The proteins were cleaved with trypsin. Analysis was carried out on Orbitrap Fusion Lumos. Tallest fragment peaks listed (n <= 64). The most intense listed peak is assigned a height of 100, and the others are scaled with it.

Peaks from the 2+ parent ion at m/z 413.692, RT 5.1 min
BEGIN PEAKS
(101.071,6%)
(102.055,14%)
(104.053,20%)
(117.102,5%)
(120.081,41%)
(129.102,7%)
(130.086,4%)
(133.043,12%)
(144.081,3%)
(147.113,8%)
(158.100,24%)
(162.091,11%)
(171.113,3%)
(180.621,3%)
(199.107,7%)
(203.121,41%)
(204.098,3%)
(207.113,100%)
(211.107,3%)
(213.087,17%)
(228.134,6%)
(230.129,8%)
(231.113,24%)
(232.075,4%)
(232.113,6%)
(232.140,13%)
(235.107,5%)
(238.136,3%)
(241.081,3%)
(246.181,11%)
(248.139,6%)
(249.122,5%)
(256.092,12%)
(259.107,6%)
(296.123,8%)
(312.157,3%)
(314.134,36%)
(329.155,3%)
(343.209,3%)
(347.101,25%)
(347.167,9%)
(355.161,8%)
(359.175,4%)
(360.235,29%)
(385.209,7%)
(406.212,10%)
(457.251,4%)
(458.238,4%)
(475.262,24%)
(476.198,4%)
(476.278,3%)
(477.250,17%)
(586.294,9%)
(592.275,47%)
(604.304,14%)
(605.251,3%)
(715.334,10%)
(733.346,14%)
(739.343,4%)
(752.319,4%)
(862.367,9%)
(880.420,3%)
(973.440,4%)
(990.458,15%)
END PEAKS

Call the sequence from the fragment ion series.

The precursor is at m/z 413.692, its charge is 2+, and its neutral mass is 825.369 Da.

y ions read from the C-terminal end; the starting point is water plus a proton (19.018):
y1 147.113: +128.095 = K
y2 246.181: +99.068 = V
y3 406.212: +160.031 = C(+57.02)
y4 477.250: +71.038 = A
y5 592.275: +115.025 = D
y6 739.343: +147.068 = F
Remainder from the last y ion to MH+: 87.03 = S

The matching sequence is SFDAC[Carbamidomethyl]VK, which has a calculated mass of 825.369 Da.

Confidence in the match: 99%
Ion assignments: immonium F = 120.081, y1-H2O = 129.102, y1-NH3 = 130.086, immonium C(cam) = 133.043, y1 = 147.113, a2 = 207.113, b2 = 235.107, y2 = 246.181, int DAC[Carbamidomethyl] = 347.101, y3 = 406.212, y4 = 477.250, y5 = 592.275, y6 = 739.343